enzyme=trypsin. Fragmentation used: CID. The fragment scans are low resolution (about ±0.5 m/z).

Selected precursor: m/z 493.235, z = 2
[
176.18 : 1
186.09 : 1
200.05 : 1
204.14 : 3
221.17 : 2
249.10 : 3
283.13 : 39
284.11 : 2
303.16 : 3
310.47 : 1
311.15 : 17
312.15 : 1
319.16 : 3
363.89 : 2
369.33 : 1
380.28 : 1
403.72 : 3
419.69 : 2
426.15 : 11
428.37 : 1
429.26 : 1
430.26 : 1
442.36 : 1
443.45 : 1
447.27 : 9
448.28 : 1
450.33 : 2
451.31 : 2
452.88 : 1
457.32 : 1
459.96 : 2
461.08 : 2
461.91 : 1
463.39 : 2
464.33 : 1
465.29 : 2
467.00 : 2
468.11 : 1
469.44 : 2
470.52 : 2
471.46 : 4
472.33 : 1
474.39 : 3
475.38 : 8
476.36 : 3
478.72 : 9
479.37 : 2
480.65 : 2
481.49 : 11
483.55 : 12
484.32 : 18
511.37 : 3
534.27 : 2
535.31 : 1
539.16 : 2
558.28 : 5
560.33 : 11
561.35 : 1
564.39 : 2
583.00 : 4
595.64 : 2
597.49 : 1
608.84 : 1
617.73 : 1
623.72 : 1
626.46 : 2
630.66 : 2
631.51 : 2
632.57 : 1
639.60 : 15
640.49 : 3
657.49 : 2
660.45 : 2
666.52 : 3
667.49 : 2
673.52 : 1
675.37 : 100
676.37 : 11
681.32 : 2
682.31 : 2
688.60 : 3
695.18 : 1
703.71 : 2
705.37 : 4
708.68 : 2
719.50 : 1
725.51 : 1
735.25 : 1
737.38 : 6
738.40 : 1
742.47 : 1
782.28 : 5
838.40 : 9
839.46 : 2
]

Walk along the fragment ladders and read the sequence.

Precursor (2+) at m/z 493.235: neutral mass 984.455 Da.

y series, reading in from the C-terminus, initial value water plus a proton (19.018):
y2 204.14: +185.12 = perhaps A + N, or G + K/Q (order unknown)
y3 319.16: +115.02 = D
y4 447.27: +128.11 = K/Q
y5 560.33: +113.06 = L/I
y6 675.37: +115.04 = D
y7 838.40: +163.03 = Y
Spacing between the final y ion and MH+: 147.06 = F

The b series is read from the N-terminus and starts from a proton (1.007):
b2 311.15: +310.14 = perhaps F + Y, or M(+15.99) + Y (order unknown)
b3 426.15: +115.00 = D
b4 539.16: +113.01 = L/I
b6 782.28: +243.12 = perhaps D + K/Q, or E + N, or G + W, or R + S (order unknown)
The gap from the last b ion to the whole peptide (MH+, less water) is 185.17, which corresponds to perhaps A + N, or G + K/Q (order unknown)

So far the sequence reads FYDL(K/Q)D[gap 185.12], with masses in place of the unread parts. L = Leu or Ile.

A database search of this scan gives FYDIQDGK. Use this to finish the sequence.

GK accounts for the 185.12 gap (calc. 185.116).
The peptide's calculated mass is 984.455 Da.

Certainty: high
Peaks accounted for: 204.14 is y2, 283.13 is a2, 311.15 is b2, 319.16 is y3, 426.15 is b3, 447.27 is y4, 448.28 is y4 13C, 484.32 is p-H2O^2+, 539.16 is b4, 560.33 is y5, 561.35 is y5 13C, 675.37 is y6, 676.37 is y6 13C, 782.28 is b6, 838.40 is y7